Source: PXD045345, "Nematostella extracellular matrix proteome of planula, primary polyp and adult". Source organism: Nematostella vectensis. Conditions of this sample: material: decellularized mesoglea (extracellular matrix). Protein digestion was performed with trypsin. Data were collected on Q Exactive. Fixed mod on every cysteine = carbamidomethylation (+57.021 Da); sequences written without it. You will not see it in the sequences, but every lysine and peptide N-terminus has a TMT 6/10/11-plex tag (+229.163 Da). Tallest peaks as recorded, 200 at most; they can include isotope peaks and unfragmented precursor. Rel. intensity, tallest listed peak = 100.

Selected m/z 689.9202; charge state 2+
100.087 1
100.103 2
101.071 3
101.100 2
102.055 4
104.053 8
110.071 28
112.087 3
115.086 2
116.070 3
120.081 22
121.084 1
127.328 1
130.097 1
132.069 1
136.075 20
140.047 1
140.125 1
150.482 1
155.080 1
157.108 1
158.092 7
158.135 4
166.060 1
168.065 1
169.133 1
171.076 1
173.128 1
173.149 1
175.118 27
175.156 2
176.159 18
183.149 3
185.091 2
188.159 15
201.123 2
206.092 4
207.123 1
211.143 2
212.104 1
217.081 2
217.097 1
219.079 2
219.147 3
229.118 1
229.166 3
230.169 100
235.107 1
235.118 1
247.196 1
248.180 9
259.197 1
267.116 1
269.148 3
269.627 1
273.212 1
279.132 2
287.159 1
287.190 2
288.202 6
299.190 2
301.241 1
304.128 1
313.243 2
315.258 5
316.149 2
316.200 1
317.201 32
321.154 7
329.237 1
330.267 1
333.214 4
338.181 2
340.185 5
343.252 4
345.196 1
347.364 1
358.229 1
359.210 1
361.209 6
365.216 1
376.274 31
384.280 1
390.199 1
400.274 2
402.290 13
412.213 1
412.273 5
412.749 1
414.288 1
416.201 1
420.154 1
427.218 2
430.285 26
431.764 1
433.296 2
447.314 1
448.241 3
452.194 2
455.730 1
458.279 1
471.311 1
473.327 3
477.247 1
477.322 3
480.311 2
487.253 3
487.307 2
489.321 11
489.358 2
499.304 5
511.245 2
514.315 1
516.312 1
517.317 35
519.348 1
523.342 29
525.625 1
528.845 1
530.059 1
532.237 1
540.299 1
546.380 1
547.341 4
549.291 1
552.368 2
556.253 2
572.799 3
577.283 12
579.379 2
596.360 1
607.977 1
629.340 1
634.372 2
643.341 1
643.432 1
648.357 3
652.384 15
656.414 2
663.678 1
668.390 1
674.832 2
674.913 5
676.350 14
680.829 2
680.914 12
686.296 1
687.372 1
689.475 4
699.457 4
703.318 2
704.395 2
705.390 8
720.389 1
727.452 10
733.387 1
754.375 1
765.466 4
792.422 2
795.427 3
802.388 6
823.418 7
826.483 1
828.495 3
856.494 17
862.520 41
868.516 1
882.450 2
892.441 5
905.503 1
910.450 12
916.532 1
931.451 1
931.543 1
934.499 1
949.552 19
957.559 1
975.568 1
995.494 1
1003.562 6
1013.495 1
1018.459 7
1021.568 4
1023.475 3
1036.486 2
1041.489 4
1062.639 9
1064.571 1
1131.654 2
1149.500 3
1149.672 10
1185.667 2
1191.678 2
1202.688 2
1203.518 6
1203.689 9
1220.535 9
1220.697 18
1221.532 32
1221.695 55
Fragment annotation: y1 +K = 376.274; y2 +F = 523.342; y3 +E = 652.384; y4 +L = 765.466; y5 +P = 862.520; y5++ = 431.764; y6 +S = 949.552; y7 +L = 1062.639; b1 +S = 317.201; b2 +L = 430.285; b3 +S = 517.317; b5 +PL = 727.452; b6 +E = 856.494; b7 +F = 1003.562; y3-H2O = 634.372; y6-H2O = 931.543; b2-H2O = 412.273; b3-H2O = 499.304; b4-H2O = 596.360; a2 = 402.290; a3 = 489.321; a5 = 699.457; a6 = 828.495; a7 = 975.568; parent-H2O++ = 680.914; int. PLE = 340.185; int. LEF = 390.199; int. SPLE = 427.218; int. PLEF = 487.253; imm E = 102.055; imm F = 120.081; cleaved tag = 230.169; imm F isotope = 121.084
Candidate: SLSPLEFK
Est. probability: 99%
Precursor mass error: -1.1 ppm | Bonds covered: 7 of 7 | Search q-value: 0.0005 | Taxon: Nematostella vectensis | Order not shown by the fragments: none